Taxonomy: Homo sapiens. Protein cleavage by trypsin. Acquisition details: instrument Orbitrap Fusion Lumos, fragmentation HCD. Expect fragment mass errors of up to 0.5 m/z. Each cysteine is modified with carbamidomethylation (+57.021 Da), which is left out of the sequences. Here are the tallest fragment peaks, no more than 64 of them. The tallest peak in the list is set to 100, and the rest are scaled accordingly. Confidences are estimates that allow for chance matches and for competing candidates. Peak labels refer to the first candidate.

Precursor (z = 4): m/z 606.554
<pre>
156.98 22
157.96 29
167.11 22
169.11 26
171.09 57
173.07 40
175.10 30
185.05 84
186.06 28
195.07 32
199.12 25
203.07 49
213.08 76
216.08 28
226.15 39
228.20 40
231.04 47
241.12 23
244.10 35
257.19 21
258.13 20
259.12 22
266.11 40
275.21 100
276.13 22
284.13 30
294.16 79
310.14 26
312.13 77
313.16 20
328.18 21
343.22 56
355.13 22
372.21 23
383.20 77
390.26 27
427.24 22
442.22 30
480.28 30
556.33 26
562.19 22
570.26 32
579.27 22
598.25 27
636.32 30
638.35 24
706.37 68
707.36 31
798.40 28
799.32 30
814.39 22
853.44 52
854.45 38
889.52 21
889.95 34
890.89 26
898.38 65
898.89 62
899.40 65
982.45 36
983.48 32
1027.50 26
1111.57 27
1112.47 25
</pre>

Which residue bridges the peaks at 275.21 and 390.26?
The observed gap, 115.05, agrees with the residue mass of aspartate (D), 115.03.

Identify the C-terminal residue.
Residue: lysine (K).

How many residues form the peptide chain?
21 residues long.

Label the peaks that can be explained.
y2 +KK (275.21), y3 +D (390.26), y6 +TSK (706.37), y7 +F (853.44), y7^2 (427.24), y8 +E (982.45), y9 +E (1111.57), y9^2 (556.33), y13^2 (799.32), y15^2 +PT (898.38), b2 +ET (231.04), y2-H2O (257.19), y3-H2O (372.21), y15-H2O^2 (889.52), b2-H2O (213.08), b3-H2O (312.13), b4-H2O (383.20), a2 (203.07), a8 (798.40), y6+i (707.36), y9+i (1112.47)

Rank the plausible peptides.
ETVAVKPTENNEEEFTSKDKK (very high)

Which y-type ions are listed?
y2, y3, y6, y7, y8, y9, y13 and y15.

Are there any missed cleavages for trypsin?
2 missed, following K18 and K20.

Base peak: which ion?
The signal at m/z 275.21 corresponds to y2, namely the last 2 residues (KK), charge 1+.

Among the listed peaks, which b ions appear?
b2.